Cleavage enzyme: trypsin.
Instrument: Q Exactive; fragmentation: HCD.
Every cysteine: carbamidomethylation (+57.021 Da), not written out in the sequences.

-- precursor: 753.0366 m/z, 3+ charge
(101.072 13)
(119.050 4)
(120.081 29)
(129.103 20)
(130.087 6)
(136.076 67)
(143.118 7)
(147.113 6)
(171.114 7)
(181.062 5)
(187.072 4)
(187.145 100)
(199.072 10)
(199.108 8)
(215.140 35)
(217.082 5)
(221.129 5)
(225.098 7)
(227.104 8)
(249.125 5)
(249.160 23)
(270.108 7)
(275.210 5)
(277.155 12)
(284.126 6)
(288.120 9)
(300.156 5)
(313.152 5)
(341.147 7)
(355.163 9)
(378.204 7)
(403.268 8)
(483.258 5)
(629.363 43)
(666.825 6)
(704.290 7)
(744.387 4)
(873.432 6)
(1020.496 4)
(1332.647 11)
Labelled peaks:
mz,ion
120.081,F immonium
129.103,y1-H2O+
130.087,y1-NH3+
136.076,Y immonium
147.113,y1+
171.114,internal-PT-CO
187.072,internal-AD
187.145,a2+
199.072,internal-DT-H2O
199.108,internal-PT
215.140,b2+
217.082,internal-DT
221.129,internal-TF-CO
227.104,internal-PE
249.125,internal-TF
249.160,internal-LY-CO
270.108,internal-ADT-H2O
275.210,y2+
277.155,internal-LY
284.126,internal-PEG
288.120,internal-ADT
300.156,internal-LAD
313.152,internal-PTN
355.163,internal-PEGA
378.204,b3+
403.268,y4+
483.258,internal-PEGAK
629.363,y6+
666.825,y12++
704.290,internal-PTNFED
744.387,y7+
873.432,y8+
1020.496,y9+
1332.647,y12+
Candidate peptides:
- TLYLADTFPTNFEDPEGAKK [99%]
Modifications: none
Formula: C103H153N23O34
Precursor mass error: -3.1 ppm
Share of listed intensity explained: 92%
Precursor neutral mass: 2256.088 Da
Residues whose order the peaks leave open: T1-L2, L4-F8, P9-N11, P15-E16, G17-A18